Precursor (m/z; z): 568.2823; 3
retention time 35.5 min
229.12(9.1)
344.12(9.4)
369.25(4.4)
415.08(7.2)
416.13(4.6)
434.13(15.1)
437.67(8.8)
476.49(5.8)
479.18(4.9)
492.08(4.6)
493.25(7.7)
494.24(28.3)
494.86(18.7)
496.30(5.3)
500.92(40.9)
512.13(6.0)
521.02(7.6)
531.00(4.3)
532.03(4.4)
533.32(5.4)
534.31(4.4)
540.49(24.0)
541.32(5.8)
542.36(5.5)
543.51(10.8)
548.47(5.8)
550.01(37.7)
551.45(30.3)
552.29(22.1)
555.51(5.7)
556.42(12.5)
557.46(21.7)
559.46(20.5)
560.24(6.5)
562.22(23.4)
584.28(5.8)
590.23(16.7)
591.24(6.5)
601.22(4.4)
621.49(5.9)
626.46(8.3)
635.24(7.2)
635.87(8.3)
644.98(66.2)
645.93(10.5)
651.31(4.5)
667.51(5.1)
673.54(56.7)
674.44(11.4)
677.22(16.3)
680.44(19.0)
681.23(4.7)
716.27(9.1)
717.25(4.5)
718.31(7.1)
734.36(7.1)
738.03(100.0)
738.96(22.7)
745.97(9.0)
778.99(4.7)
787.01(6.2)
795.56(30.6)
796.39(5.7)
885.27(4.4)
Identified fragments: {"y3+": 434.13, "y4+": 533.32, "y5+": 590.23, "y7+": 718.31, "y8++": 437.67, "y9++": 494.24, "y10++": 551.45, "y11++": 644.98, "y12++": 680.44, "y13++": 738.03, "y14++": 795.56, "b2+": 229.12, "b3+": 344.12, "b5+": 601.22, "b6+": 716.27, "b8++": 493.25, "b10++": 557.46, "b12++": 635.24, "b12-H2O++": 626.46, "p-H2O+++": 562.22, "y5+ isotope": 591.24, "b6+ isotope": 717.25}
Proposed sequence: LDDAWDLRGAGVVC(cam)R
Confidence: high
Mods: carbamidomethylation on C14
Chemical formula: C72H115N23O23S
Calculated mass: 1701.8257 Da
Intensity explained: 48%
Precursor neutral mass: 1701.825 Da
Termini: one end was not made by the enzyme
Order not shown by the fragments: G9-A10, V13-R15

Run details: Tandem mass spectra were obtained on Orbitrap Fusion ETD by means of CID fragmentation. The fragment scans are low resolution (about ±0.5 m/z). Source: synthetic peptides.